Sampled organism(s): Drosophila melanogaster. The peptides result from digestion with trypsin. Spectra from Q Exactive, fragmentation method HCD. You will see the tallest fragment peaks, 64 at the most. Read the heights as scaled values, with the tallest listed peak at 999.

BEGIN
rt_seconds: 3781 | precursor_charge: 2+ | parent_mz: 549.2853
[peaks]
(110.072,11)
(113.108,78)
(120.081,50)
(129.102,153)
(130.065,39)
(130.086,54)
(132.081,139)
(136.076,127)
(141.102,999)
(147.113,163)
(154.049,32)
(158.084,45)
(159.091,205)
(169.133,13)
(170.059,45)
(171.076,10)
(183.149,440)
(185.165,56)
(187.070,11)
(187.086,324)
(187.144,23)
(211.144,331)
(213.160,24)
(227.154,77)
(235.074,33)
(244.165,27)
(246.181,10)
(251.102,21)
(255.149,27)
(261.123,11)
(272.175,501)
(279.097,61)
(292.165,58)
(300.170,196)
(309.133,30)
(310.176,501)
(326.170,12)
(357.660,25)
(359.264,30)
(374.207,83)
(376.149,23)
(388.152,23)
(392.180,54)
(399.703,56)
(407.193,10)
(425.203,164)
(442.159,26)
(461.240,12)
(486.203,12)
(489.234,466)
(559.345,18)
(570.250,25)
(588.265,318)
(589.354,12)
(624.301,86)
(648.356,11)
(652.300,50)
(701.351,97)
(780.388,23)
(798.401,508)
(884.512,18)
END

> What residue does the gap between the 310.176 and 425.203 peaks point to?
That is a gap of 115.027, so it matches aspartate (D) (residue mass 115.027).

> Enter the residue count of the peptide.
8 amino acid residues.

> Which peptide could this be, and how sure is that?
LWPIYDYK
Confidence: 98%

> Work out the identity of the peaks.
129.102 y1-H2O, 130.086 y1-NH3, 136.076 immonium Y, 147.113 y1, 159.091 immonium W, 183.149 internal-PI-CO, 211.144 internal-PI, 251.102 internal-YD-CO, 272.175 a2, 279.097 internal-YD, 292.165 y2-H2O, 300.170 b2, 310.176 y2, 374.207 internal-PIY, 392.180 internal-IYD, 399.703 y6 2+, 407.193 y3-H2O, 425.203 y3, 442.159 internal-YDY, 489.234 internal-PIYD, 570.250 y4-H2O, 588.265 y4, 652.300 internal-PIYDY, 701.351 y5, 780.388 y6-H2O, 798.401 y6

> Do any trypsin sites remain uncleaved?
Missed cleavages: none.

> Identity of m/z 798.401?
m/z 798.401 is y6: the last 6 residues (PIYDYK), charge 1+.

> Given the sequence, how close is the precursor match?
With a calculated m/z of 549.2869, the error comes to -3.0 ppm.

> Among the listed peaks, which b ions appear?
b2.